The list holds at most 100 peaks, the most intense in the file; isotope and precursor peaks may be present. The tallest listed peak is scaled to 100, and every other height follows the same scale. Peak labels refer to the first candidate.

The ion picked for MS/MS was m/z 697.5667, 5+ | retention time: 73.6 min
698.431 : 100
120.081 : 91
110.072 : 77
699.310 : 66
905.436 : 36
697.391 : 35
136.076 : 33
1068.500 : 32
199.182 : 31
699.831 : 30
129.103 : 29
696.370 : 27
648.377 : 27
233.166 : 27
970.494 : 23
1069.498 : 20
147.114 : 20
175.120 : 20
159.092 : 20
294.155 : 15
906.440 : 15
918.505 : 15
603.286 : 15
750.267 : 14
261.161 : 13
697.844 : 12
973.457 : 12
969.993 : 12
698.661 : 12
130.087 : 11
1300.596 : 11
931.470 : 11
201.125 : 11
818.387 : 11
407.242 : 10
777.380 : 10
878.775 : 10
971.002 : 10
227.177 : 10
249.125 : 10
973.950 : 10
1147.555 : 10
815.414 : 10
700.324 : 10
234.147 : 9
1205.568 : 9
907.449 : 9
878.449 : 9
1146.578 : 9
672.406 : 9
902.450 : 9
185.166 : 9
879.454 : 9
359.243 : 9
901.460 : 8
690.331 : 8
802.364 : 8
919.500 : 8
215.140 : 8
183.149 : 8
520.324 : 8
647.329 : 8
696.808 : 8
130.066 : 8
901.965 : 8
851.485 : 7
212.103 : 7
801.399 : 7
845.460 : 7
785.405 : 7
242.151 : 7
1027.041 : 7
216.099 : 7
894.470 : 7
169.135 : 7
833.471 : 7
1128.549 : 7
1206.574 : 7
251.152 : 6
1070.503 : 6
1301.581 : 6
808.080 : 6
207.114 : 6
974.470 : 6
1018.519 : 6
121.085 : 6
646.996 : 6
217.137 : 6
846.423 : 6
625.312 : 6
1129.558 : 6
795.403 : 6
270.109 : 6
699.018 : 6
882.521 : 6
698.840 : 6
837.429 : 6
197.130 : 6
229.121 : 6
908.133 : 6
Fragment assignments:
- imm H, 110.07
- y9, 905.44
- imm Y, 136.08
- y10, 1068.50
- a2, 199.18
- y18^2 13C, 970.49
- y10 13C, 1069.50
- y1, 175.12
- y9 13C, 906.44
- y11^2, 603.29
- y18^2, 969.99
- int LGVH, 407.24
- y7, 777.38
- y18^2 13C2, 971.00
- b2, 227.18
- y11, 1205.57
- y9 13C2, 907.45
- y25^3, 878.45
- y3, 359.24
- y17^2, 901.46
- b5, 520.32
- y18^3 13C, 647.33
- y17^2 13C, 901.97
- b8, 851.49
- int GAS, 216.10
- b8-18, 833.47
- y11 13C, 1206.57
- y10 13C2, 1070.50
- y23^3, 808.08
- y18^3, 647.00
- y4-17^2, 229.12
Proposed peptide: ILGVHIMSPNAGELIHEAVLALHYGASSEDIAR
Reliability: highly likely
Modified residues: none | Calculated monoisotopic mass: 3482.7980 Da | Intensity explained: 33% | Bonds covered: 12 of 32 | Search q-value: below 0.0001

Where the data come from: Proteins were digested with trypsin. Dissociation method: HCD.